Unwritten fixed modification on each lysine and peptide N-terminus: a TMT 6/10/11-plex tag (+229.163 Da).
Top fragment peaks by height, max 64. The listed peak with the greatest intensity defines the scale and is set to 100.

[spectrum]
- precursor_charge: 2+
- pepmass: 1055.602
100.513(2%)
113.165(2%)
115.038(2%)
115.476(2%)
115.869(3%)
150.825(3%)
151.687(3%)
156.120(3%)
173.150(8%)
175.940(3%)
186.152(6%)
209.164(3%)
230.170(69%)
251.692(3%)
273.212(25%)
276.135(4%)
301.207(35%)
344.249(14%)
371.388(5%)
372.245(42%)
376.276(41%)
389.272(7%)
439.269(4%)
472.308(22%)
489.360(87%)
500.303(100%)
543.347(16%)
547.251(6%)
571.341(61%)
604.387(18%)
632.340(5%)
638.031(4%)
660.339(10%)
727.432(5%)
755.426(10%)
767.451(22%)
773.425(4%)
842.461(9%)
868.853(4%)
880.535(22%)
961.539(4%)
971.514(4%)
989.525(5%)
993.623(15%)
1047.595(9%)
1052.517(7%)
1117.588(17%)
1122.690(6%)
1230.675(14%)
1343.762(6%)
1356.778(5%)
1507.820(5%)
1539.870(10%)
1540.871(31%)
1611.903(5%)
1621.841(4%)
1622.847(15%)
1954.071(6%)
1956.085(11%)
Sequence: AAQAPSSFQLLYDLK, confident, 99%
Mods: only the fixed ones; Matched intensity: 79%; Source protein: C-1-tetrahydrofolate synthase, cytoplasmic (MTHFD1, A0A8C0QKM5); Species: Canis lupus; Observed mass: 2109.189 Da
Identified fragments:
b3: 500.30
y2: 489.36
intact tag: 230.17
b4: 571.34
b2: 372.25
y1: 376.28
b1: 301.21
a1: 273.21
a3: 472.31
y5: 880.54
y4: 767.45
y3: 604.39
b9: 1117.59
a4: 543.35
y6: 993.62
b10: 1230.68
a2: 344.25
y11: 1539.87
internal-PSSFQL: 660.34
b6: 755.43
b7: 842.46
internal-PSSFQ: 547.25
b11: 1343.76
b8: 989.53
a6: 727.43
b13: 1621.84
b8-H2O: 971.51
internal-FQ: 276.14

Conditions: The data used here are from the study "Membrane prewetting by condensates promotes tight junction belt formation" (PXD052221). The sample comes from Canis lupus familiaris. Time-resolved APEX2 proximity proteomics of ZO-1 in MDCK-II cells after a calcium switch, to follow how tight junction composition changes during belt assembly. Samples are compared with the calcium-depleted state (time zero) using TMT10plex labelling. Sample conditions: strain: MDCK-II. Proteolysis: trypsin. The instrument used was Orbitrap Fusion Lumos.